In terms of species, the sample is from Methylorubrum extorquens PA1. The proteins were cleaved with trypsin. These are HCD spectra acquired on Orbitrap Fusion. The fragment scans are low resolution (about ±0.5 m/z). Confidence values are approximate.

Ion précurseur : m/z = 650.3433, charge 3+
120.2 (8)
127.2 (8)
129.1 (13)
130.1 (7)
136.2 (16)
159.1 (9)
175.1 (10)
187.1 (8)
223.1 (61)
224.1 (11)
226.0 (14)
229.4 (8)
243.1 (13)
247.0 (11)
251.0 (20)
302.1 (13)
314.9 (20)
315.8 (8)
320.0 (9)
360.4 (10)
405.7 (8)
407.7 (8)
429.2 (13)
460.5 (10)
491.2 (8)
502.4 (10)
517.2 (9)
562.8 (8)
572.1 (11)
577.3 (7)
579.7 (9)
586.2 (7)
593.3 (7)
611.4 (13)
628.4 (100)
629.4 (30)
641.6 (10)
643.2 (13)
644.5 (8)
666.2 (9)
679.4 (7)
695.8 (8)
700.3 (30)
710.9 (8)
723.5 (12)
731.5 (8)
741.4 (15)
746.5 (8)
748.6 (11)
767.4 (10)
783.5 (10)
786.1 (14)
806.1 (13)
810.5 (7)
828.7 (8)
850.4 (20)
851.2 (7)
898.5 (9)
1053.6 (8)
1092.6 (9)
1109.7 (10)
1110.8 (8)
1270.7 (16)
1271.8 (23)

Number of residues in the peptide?
Its length is 17 residues.

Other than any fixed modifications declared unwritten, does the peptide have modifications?
No modifications to list.

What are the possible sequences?
- SYSVNKPFEGVIPNLER	very high, 99%

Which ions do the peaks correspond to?
F immonium 120.2
Y immonium 136.2
y1+ 175.1
a2+ 223.1
b2+ 251.0
y5++ 314.9
b3-H2O+ 320.0
y5-NH3+ 611.4
y5+ 628.4
y5+ isotope 629.4
p-H2O+++ 644.5
b6+ 679.4
y12++ 700.3
y6-H2O+ 723.5
y6+ 741.4
y15++ 850.4
b10+ 1109.7
b10+ isotope 1110.8
y11+ 1270.7

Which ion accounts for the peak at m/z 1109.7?
The peak at m/z 1109.7 belongs to b10+, i.e. the first 10 residues (SYSVNKPFEG), charge 1+.

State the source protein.
UvrABC system protein A (uvrA, A0A2N9ALM6), residues 410 to 426.

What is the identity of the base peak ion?
What appears at m/z 628.4 is y5+, namely the last 5 residues (PNLER), charge 1+.

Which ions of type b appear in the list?
b2, b6 and b10.